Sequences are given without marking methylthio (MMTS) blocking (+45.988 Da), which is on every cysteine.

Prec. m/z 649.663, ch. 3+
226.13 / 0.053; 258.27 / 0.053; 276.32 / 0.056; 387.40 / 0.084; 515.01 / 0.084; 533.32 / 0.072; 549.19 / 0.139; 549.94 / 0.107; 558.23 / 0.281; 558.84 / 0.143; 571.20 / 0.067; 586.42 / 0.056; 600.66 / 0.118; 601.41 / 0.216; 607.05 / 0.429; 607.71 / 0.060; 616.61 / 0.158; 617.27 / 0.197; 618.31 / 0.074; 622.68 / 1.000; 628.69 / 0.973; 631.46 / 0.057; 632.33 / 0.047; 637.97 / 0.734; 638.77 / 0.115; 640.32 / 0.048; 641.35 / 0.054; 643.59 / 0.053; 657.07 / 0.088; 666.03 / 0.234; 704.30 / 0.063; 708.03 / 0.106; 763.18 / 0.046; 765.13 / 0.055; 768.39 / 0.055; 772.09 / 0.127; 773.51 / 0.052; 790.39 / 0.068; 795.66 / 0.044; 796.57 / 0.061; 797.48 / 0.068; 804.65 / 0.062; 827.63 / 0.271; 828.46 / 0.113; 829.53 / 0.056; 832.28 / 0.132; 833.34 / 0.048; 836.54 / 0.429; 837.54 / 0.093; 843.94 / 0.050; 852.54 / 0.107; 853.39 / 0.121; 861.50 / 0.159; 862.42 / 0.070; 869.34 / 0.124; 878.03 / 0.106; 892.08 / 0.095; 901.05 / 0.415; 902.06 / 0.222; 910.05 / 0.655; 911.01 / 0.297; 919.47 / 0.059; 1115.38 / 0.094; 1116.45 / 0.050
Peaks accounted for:
* 276.32 = y2+ +EK
* 533.32 = y4+ +KE
* 790.39 = y6+ +EK
* 919.47 = y7+ +E
* 1115.38 = y9+ +PV
* 622.68 = y10++ +K
* 666.03 = y11++ +S
* 861.50 = y14++ +EM[+15.9949]D
* 910.05 = y15++ +P
* 607.05 = y15+++
* 226.13 = b2+ +KP
* 617.27 = b5+ +EM[+15.9949]D
* 704.30 = b6+ +S
* 832.28 = b7+ +K
* 708.03 = b12++
* 772.09 = b13++ +K
* 836.54 = b14++ +E
* 901.05 = b15++ +E
* 657.07 = y11-H2O++
* 852.54 = y14-H2O++
* 827.63 = b14-H2O++
* 892.08 = b15-H2O++
* 515.01 = b9++ or b13+++
* 558.23 = y9++ or b14+++
* 618.31 = b5+ iso1
* 833.34 = b7+ iso1
* 1116.45 = y9+ iso1
Rank 1: KPEM[+15.9949]DSKPVEEKKEEK
Reliability: 0.99
Runners-up: -
Calculated mass: 1945.9667 Da; Intensity explained: 52%; Backbone bonds with an ion: 11 of 15; Residues the ladder does not order: E3-D5, P8-V9, E11-K12

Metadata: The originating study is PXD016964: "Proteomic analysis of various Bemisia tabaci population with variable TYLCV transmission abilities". Biological source: Bemisia tabaci. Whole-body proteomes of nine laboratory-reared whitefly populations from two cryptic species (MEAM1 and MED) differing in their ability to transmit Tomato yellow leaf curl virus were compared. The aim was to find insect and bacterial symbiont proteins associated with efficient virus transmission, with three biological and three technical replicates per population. Sample details: material: whole adult insects; medium: cotton seedlings. Proteins were cut into peptides with trypsin. Mass spectrometer: LTQ Orbitrap Velos. The fragment scans are low resolution (about ±0.5 m/z).